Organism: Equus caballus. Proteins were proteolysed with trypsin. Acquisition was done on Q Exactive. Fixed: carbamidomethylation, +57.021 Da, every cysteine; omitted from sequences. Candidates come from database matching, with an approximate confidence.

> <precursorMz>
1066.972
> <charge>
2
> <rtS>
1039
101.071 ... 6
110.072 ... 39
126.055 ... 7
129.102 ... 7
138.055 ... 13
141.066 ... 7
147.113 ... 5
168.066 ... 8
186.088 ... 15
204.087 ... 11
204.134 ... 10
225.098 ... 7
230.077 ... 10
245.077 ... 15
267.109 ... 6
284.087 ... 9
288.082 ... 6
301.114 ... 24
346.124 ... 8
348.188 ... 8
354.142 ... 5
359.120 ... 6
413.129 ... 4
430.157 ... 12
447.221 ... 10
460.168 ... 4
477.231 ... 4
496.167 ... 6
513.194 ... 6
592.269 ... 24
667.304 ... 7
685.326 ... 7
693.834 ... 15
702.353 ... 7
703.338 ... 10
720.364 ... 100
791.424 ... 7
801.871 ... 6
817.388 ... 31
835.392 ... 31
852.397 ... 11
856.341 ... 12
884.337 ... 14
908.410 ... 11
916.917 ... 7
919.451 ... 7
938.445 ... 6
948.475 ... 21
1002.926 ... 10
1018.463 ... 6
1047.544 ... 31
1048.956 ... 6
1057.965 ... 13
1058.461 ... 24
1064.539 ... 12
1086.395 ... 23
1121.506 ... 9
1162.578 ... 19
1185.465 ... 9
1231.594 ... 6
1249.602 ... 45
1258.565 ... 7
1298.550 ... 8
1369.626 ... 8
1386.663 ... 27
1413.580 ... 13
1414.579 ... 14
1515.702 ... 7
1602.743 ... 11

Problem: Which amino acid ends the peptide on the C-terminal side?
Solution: K, that is, lysine.

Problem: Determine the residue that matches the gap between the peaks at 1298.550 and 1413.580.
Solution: The gap equals 115.030 and corresponds to aspartate (D), which has a residue mass of 115.027.

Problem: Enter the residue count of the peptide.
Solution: Residue count: 19.

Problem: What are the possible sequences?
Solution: ANDETSEHSDVIDSRENSK
Confidence: 0.99
Alternatives: none in contention

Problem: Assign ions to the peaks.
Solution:
110.07: H immonium
129.10: y1-H2O
147.11: y1
186.09: b2
225.10: internal-HS
230.08: internal-ND
245.08: internal-DE
267.11: internal-EH
284.09: b3-NH3
301.11: b3
346.12: internal-DET
348.19: y3
354.14: internal-SEH
359.12: internal-NDE
413.13: b4-NH3
430.16: b4
460.17: internal-NDET
477.23: y4
513.19: b5-H2O
685.33: y12-NH3^2
693.83: y12^2
702.35: y6-H2O
703.34: y6-NH3
720.36: y6
801.87: y14^2
817.39: y7-H2O
835.39: y7
852.40: y15^2
856.34: a8
884.34: b8
908.41: y16-NH3^2
916.92: y16^2
948.48: y8
1047.54: y9
1057.97: precursor-H2O^2
1058.46: precursor-NH3^2
1086.40: b10
1162.58: y10
1185.47: b11
1231.59: y11-H2O
1249.60: y11
1298.55: b12
1369.63: y12-NH3
1386.66: y12
1413.58: b13
1414.58: b13 iso1
1515.70: y13
1602.74: y14

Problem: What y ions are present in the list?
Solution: y1, y3, y4, y6, y7, y8, y9, y10, y11, y12, y13, y14, y15 and y16.